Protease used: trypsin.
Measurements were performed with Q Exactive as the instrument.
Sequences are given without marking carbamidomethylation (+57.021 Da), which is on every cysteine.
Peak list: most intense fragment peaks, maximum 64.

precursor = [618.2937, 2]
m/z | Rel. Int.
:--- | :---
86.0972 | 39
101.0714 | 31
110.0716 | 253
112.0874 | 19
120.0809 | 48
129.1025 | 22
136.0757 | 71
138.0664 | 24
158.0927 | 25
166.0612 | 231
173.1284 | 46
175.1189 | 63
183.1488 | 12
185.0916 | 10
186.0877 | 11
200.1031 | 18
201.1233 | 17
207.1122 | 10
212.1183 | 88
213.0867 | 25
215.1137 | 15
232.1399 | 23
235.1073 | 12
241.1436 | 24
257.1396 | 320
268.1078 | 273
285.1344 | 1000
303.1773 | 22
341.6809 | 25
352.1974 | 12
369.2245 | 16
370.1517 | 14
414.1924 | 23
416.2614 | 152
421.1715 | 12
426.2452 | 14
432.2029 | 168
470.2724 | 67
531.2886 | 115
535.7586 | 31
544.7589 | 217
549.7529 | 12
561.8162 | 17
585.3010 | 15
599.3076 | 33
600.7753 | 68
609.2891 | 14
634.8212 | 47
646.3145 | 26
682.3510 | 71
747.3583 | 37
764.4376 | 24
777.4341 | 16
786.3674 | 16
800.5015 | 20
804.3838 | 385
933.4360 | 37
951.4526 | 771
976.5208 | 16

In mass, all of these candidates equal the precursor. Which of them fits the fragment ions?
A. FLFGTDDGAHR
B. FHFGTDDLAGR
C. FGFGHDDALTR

The answer is B. Matched b and y ions: 2 for A, 12 for B and 2 for C.

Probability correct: 99%
Fragment matches:
86.0972,immonium L/I
110.0716,immonium H
112.0874,immonium R-NH3
120.0809,immonium F
158.0927,y1-NH3
175.1189,y1
215.1137,y2-NH3
232.1399,y2
257.1396,a2
285.1344,b2
303.1773,y3
414.1924,b3-H2O
416.2614,y4
421.1715,internal FGTD
432.2029,b3
531.2886,y5
535.7586,y10-H2O++
544.7589,y10++
609.2891,precursor-H2O++
646.3145,y6
747.3583,y7
786.3674,y8-H2O
804.3838,y8
933.4360,y9-H2O
951.4526,y9